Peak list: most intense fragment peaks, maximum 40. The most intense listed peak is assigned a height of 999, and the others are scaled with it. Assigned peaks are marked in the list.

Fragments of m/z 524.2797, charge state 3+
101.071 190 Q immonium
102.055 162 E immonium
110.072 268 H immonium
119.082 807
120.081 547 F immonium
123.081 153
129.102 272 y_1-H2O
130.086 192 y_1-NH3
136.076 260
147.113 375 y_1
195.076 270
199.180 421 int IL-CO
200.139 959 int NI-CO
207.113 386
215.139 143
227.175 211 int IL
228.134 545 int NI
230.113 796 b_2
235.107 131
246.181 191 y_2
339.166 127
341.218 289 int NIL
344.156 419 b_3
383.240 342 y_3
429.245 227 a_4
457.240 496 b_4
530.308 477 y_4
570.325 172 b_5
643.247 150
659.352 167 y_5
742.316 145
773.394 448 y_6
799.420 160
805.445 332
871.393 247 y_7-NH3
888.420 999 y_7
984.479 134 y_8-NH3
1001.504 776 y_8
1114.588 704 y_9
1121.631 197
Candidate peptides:
#1 TQNILLDNEFHVK [0.99]
Mods: none; Elemental formula: C70H111N19O22; Share of listed intensity explained: 77%; Backbone bonds with an ion: 11 of 12; Source protein: Receptor-interacting serine/threonine-protein kinase 2 (RIPK2, O43353); Protein positions: 149-161; Protein's organism: Homo sapiens; Order not fixed by the main ion series: T1-Q2

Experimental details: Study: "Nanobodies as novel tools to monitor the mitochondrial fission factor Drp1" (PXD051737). The sample comes from Homo sapiens. Recorded for this sample: strain: U2OS; material: cell lysate pull-down (bound fraction); extract: nanotrap immunoprecipitation. Digestion enzyme: trypsin. Instrument = Q Exactive HF. Note that fragments of known charge are reported as if singly charged.